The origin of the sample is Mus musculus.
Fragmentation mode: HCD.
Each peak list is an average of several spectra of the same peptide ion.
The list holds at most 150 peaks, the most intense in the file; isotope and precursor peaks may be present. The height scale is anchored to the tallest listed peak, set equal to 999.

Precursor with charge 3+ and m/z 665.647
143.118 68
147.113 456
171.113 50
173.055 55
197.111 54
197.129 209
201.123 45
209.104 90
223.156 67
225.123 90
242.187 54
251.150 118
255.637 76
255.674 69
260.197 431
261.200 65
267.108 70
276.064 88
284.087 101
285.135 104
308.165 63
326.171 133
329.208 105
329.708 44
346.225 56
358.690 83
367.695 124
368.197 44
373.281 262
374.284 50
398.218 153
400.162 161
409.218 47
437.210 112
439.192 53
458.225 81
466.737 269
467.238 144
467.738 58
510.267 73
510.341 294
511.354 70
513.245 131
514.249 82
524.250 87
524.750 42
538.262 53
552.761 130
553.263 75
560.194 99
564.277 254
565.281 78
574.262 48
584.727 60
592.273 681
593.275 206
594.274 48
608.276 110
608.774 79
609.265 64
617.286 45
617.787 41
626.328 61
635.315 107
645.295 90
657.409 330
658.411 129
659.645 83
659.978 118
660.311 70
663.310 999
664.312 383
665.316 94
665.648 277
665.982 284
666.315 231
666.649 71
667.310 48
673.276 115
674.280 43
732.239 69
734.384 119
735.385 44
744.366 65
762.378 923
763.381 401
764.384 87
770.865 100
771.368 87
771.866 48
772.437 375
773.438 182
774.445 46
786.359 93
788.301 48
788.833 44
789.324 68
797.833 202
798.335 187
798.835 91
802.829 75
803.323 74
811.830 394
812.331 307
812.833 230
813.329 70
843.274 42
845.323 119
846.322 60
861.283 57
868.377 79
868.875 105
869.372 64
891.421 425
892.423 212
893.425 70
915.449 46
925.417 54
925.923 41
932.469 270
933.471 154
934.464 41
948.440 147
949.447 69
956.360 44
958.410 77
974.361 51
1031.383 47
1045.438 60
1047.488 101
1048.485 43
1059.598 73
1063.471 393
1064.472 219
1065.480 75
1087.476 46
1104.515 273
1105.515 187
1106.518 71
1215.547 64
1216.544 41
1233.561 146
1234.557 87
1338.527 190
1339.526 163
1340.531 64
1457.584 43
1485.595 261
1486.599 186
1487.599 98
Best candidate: Q[Gln->pyro-Glu]LTEHAVEGDC[Carbamidomethyl]DFHILK
Chance of being right: 99%
PTMs: cyclisation to pyroglutamate on Q1 and carbamidomethylation on C11
Molecular formula: C87H131N23O29S
Calculated mass: 1993.9204 Da
Share of listed intensity explained: 86%
Species: Mus musculus
Order not fixed by the main ion series: Q1-L2
Interpreted peaks: b6 at 663.310, b7 at 762.378, b5 at 592.273, y1 at 147.113, y2 at 260.197, b8 at 891.421, b7 isotope at 763.381, b14 2+ at 811.830, b10 at 1063.471, b6 isotope at 664.312, y6 at 772.437, y5 at 657.409, b14 2+ isotope at 812.331, y4 at 510.341, precursor 3+ isotope at 665.982, precursor 3+ at 665.648, y9 at 1104.515, y7 at 932.469, y7 2+ at 466.737, y3 at 373.281, b13 at 1485.595, a5 at 564.277, precursor 3+ 2nd isotope at 666.315, b14 2+ 2nd isotope at 812.833, b10 isotope at 1064.472, b8 isotope at 892.423, a2 at 197.129, b5 isotope at 593.275, b12 at 1338.527, y9 isotope at 1105.515, b13 isotope at 1486.599, y6 isotope at 773.438, b12 isotope at 1339.526, int(DFH) at 400.162, y7 isotope at 933.471, int(FHI) at 398.218, b9 at 948.440, y10 at 1233.561, y7 2+ isotope at 467.238, b3 at 326.171, int(DFHI) at 513.245, y9 2+ at 552.761, y5 isotope at 658.411, a7 at 734.384, int(HI) at 251.150, precursor-NH3 3+ at 659.978, int(EHAV) at 437.210, y10-H2O 2+ at 608.276, a6 at 635.315, b15 2+ isotope at 868.875, y5 2+ at 329.208, int(FH) at 285.135, y8 at 1047.488, y13 2+ at 770.865, int(C[Carbamidomethyl]DFH) at 560.194, b13 2nd isotope at 1487.599, b6 2nd isotope at 665.316, b2 at 225.123, int(HA) at 209.104, b6-H2O at 645.295, int(DC[Carbamidomethyl]) at 276.064, y10 isotope at 1234.557, y8 2+ at 524.250, b7 2nd isotope at 764.384, y13 2+ isotope at 771.368, precursor-H2O 3+ at 659.645, int(DFHI) isotope at 514.249, y7-NH3 2+ at 458.225, b15 2+ at 868.377, y10-H2O 2+ isotope at 608.774, a5 isotope at 565.281, b14-H2O 2+ at 802.829, y9 2+ isotope at 553.263, b10 2nd isotope at 1065.480, b14-H2O 2+ isotope at 803.323, precursor 3+ 3rd isotope at 666.649, y9 2nd isotope at 1106.518, b8 2nd isotope at 893.425, b14 2+ 3rd isotope at 813.329, int(EH) at 267.108, precursor-NH3 3+ isotope at 660.311, b9 isotope at 949.447, y4 2+ at 255.674, int(AV-CO) at 143.118, int(HI-CO) at 223.156, b7-H2O at 744.366, y2 isotope at 261.200, y10-H2O at 1215.547, b12 2nd isotope at 1340.531, b15 2+ 2nd isotope at 869.372, y7 2+ 2nd isotope at 467.738, int(GD) at 173.055, y2-H2O at 242.187, int(TEHA) at 439.192, int(AV) at 171.113, y3 isotope at 374.284, y13 2+ 2nd isotope at 771.866, b5-H2O at 574.262, b5 2nd isotope at 594.274, y7-NH3 at 915.449, y6 2nd isotope at 774.445, y10 2+ at 617.286, y5 2+ isotope at 329.708, a7 isotope at 735.385, y8 isotope at 1048.485, a13 at 1457.584, y8 2+ isotope at 524.750, y10 2+ isotope at 617.787, y7 2nd isotope at 934.464, y10-H2O isotope at 1216.544